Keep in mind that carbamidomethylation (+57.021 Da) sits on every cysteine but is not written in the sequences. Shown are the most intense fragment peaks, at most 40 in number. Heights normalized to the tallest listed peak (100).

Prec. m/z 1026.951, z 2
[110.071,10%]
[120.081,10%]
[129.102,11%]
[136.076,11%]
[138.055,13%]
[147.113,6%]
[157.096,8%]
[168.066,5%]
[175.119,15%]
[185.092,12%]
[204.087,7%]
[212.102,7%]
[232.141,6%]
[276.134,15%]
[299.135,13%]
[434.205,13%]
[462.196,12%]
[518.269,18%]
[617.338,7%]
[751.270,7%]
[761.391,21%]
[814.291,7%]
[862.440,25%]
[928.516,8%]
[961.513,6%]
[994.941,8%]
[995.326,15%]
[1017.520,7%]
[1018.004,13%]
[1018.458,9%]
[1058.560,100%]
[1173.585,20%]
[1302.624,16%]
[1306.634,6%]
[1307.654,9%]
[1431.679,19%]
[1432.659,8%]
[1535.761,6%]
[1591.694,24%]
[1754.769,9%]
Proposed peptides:
1. SPNYCEEDPVTGSVGTQGR, 99%
Chemical formula: C83H129N25O34S
Monoisotopic mass: 2051.8854 Da
Explained intensity: 68%
Bond coverage: 14 of 18
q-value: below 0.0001
Taxon: Homo sapiens
Order not shown by the fragments: S1-P2, G12-S13, G15-Q17
Fragment assignments:
mz,ion
175.12,y1
232.14,y2
518.27,y5
617.34,y6
761.39,y8
862.44,y9
961.51,y10
1058.56,y11
1173.59,y12
1302.62,y13
1431.68,y14
1591.69,y15
1754.77,y16
185.09,b2
299.14,b3
462.20,b4
751.27,b6
157.10,a2
434.21,a4
212.10,internal PN
136.08,imm(Y)

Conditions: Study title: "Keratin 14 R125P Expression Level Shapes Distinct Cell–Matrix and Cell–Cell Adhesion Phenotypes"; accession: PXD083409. Sampled organism(s): Homo sapiens. Recorded for this sample: material: integrin adhesion complexes from keratinocytes; time: 72 h culture; extract: DTBP-crosslinked integrin adhesion complex isolation, in-gel trypsin digestion. Digested with trypsin. Acquisition was done on Q Exactive HF.